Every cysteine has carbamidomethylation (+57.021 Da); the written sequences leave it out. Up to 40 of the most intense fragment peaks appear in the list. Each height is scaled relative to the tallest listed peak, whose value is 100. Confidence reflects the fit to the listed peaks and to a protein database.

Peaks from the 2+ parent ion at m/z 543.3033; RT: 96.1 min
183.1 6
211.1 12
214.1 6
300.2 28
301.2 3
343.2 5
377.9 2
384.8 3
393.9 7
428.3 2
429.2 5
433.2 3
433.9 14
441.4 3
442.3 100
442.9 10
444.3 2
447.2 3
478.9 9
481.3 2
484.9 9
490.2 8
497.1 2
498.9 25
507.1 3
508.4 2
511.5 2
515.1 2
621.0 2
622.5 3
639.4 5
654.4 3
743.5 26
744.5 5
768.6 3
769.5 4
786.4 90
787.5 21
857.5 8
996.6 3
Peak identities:
300.2: y3 +PLA
447.2: y4 +F
743.5: y7 +PKA
857.5: y8 +N
478.9: y9^2+ +V
343.2: b3 +(ac)-SVN
639.4: b6 +PKA
786.4: b7 +F
442.3: b8^2+ +P
996.6: b9 +L
498.9: b9^2+
211.1: b2-H2O
769.5: b7-NH3
744.5: y7 isotope
787.5: b7 isotope
Suggested sequence: (ac)-SVNPKAFPLA (confident)
Modifications: acetylation on the N-terminus; Calculated monoisotopic mass: 1084.5917 Da; Precursor error: +0.3 ppm; Explained intensity: 76%; Cleavages seen: 7 of 9; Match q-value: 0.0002; Source protein: 13 kDa ribonucleoprotein-associated protein (snu13, O74690); Protein positions: 2-11; Precursor neutral mass: 1084.592 Da; Residues whose order the peaks leave open: P4-A6

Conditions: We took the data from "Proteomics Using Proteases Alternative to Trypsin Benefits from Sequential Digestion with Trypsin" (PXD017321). The sample originates from Schizosaccharomyces pombe OY26. Sample conditions: strain: oy26; material: whole cell lysate; extract: in-gel digest with AspN. Proteins were cut into peptides with Asp-N. Instrument = LTQ Orbitrap Elite; fragmentation = CID. Fragment m/z values are accurate only to about 0.5.